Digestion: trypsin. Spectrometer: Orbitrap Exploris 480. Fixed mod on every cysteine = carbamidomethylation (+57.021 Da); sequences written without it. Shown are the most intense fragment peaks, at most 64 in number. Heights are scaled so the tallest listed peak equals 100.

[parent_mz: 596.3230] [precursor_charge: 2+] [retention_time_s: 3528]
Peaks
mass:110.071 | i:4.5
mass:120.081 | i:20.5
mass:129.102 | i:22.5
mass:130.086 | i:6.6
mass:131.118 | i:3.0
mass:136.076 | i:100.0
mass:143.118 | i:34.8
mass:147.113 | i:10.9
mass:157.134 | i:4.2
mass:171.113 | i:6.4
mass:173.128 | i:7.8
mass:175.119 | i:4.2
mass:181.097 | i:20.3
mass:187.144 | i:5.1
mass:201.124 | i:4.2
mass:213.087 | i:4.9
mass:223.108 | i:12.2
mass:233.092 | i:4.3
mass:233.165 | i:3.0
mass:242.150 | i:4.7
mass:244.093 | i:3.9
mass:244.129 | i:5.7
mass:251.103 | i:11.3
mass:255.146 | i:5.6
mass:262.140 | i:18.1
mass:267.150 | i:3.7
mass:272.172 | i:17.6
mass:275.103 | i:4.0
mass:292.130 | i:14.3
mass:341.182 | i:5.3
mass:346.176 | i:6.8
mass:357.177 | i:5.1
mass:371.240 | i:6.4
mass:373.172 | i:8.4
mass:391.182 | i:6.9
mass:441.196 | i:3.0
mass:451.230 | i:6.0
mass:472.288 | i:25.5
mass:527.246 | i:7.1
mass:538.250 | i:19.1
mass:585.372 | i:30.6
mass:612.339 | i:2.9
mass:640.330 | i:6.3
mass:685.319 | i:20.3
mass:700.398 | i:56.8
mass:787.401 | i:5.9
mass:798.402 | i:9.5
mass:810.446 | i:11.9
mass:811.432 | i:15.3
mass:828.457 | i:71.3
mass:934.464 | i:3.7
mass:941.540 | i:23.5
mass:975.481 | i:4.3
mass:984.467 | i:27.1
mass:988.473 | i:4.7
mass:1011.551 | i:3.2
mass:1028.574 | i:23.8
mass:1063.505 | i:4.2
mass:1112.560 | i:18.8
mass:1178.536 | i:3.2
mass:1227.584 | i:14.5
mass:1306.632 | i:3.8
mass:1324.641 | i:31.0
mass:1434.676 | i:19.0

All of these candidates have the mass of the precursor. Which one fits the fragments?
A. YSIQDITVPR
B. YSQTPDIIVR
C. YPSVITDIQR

YSIQDITVPR, option A. Looking at matched b and y ions, we get 10 for A, 4 for B and 2 for C.

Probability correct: 0.99
Annotation:
y1 175.119
y2 272.172
y3 371.240
y4 472.288
y5 585.372
y6 700.398
y7 828.457
y8 941.540
y9 1028.574
b2 251.103
y2-NH3 255.146
y7-H2O 810.446
y7-NH3 811.432
y9-NH3 1011.551
b2-H2O 233.092
b3-H2O 346.176
a2 223.108
int. SI-CO 173.128
int. SI 201.124
int. IQ 242.150
int. QD 244.093
int. IQD 357.177
imm Y 136.076